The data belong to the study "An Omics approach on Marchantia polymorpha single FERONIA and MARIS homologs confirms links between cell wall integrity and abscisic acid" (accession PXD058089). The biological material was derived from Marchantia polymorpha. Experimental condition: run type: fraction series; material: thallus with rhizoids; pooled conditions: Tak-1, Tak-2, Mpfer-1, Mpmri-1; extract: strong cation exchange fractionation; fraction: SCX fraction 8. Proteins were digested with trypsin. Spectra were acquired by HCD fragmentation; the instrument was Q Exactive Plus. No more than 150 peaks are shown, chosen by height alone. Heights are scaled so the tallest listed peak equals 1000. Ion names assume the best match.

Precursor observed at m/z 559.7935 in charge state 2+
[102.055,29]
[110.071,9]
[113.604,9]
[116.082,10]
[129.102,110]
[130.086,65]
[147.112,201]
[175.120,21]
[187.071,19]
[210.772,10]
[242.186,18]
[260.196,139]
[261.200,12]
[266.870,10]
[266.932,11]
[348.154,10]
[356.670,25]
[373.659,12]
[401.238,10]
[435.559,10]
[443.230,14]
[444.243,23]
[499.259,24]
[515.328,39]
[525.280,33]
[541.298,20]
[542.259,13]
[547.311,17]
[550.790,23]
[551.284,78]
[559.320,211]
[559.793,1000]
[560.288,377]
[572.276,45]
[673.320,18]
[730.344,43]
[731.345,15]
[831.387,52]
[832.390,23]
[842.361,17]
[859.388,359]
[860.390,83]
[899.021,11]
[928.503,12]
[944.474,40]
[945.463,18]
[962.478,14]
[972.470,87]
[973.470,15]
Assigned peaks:
| m/z | ion |
|---|---|
| 147.112 | y1 |
| 260.196 | y2 |
| 547.311 | y5 |
| 572.276 | b5 |
| 673.320 | b6 |
| 859.388 | b8 |
| 972.470 | b9 |
| 129.102 | y1-H2O |
| 130.086 | y1-NH3 |
| 242.186 | y2-H2O |
| 842.361 | b8-NH3 |
| 944.474 | a9 |
| 550.790 | prec-H2O^2 |
| 551.284 | prec-NH3^2 |
| 559.793 | prec^2 |
| 187.071 | int. DA |
| 261.200 | y2 M+1 |
| 860.390 | b8 M+1 |
| 973.470 | b9 M+1 |
Candidate: TNNNKTDAIK, 70%; alternatively TNNNKTADIK, 15%; alternatively something unlisted, 15%
Measured neutral mass: 1117.572 Da